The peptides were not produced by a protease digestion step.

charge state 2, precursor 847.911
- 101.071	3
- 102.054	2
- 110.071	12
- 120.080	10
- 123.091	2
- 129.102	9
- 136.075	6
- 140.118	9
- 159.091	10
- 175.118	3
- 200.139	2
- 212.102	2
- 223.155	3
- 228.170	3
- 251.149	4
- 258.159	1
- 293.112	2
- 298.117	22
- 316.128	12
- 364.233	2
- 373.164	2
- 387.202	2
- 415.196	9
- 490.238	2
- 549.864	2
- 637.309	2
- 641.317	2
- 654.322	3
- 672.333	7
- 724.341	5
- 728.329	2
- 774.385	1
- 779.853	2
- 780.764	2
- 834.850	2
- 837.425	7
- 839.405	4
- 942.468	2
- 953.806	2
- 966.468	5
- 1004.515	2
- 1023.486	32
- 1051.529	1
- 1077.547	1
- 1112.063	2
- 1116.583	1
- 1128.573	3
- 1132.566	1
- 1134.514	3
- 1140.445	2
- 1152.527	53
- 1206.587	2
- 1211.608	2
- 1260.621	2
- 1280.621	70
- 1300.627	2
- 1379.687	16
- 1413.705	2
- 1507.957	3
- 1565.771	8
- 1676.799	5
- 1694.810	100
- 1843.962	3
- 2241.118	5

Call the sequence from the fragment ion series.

The neutral mass is 1693.807 Da for the 2+ precursor at m/z 847.911.

y ladder as read from the C-terminus, with water plus a proton (19.018) as the base:
y1 175.118: +156.100 = R
y3 490.238: +315.120 = a gap (could be E + W, in either order)
y4 637.309: +147.071 = F
y5 724.341: +87.032 = S
y6 837.425: +113.084 = L/I
y7 966.468: +129.043 = E
y8 1023.486: +57.018 = G
y9 1152.527: +129.041 = E
y10 1280.621: +128.094 = K
y11 1379.687: +99.066 = V
y12 1565.771: +186.084 = W
Intact peptide (MH+) less the final y ion: 129.04 = perhaps E

b ladder, starting at 1.007 for a proton, read from the N-terminus:
b2 316.128: +315.121 = a gap (could be E + W, in either order)
b3 415.196: +99.068 = V
b5 672.333: +257.137 = a gap (could be E + K, or R + T, in either order)

From these steps alone: {129.04}WVKEGELSF{315.120}R. Each L may be isoleucine.

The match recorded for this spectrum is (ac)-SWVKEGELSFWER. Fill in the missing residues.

Gap 129.04 -> (ac)-S (129.043)
Gap 315.120 -> WE (315.122)
Whole peptide: calculated 1693.810 Da, measured 1693.807.

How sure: confident
Assigned peaks: 1694.810 [parent] | 1280.621 [y10] | 1152.527 [y9] | 1023.486 [y8] | 298.117 [b2-H2O] | 1379.687 [y11] | 316.128 [b2] | 159.091 [W immonium] | 120.080 [F immonium] | 415.196 [b3] | 1565.771 [y12] | 837.425 [y6] | 672.333 [b5] | 724.341 [y5] | 966.468 [y7] | 839.405 [parent-NH3++] | 175.118 [y1] | 1134.514 [y9-H2O] | 654.322 [b5-H2O] | 228.170 [internal VK] | 637.309 [y4] | 387.202 [a3] | 102.054 [a1] | 490.238 [y3] | 774.385 [y12-H2O++]